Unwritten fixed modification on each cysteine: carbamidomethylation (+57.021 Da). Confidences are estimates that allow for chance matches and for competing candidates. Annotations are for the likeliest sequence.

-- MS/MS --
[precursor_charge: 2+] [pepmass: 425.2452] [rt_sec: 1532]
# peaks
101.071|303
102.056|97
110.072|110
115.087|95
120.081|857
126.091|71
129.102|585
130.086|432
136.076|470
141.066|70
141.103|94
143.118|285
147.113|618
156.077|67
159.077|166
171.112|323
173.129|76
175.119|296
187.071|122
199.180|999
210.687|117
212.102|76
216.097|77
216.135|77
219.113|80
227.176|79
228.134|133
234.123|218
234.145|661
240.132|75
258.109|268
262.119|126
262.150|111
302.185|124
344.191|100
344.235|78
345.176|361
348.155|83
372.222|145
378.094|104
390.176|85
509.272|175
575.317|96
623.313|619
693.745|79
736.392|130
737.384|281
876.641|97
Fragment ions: 101.071 (imm Q); 120.081 (imm F); 129.102 (y1-H2O+); 130.086 (y1-NH3+); 147.113 (y1+); 199.180 (a2+); 216.097 (int QS); 216.135 (y2-H2O+); 227.176 (b2+); 228.134 (int IN); 234.123 (int NF-CO); 234.145 (y2+); 262.119 (int NF); 344.191 (y3-H2O+); 345.176 (y3-NH3+); 390.176 (int NFQ); 509.272 (y4+); 623.313 (y5+); 736.392 (y6+)
What it could be:
1) IINFQSK (almost certain)
Modified residues: none | Monoisotopic mass: 848.4756 Da | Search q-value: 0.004 | Organism: Phaeodactylum tricornutum | Precursor neutral mass: 848.476 Da | Order not fixed by the main ion series: F4-Q5

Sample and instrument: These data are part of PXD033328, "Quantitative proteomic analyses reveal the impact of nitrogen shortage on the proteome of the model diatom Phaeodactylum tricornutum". The sample material stems from Phaeodactylum tricornutum. Sample conditions: strain: Pt1 CCMP2561; material: cells; time: 7 days. Peptides were produced with trypsin as the protease. The instrument in this experiment was Q Exactive HF; ions were fragmented by HCD.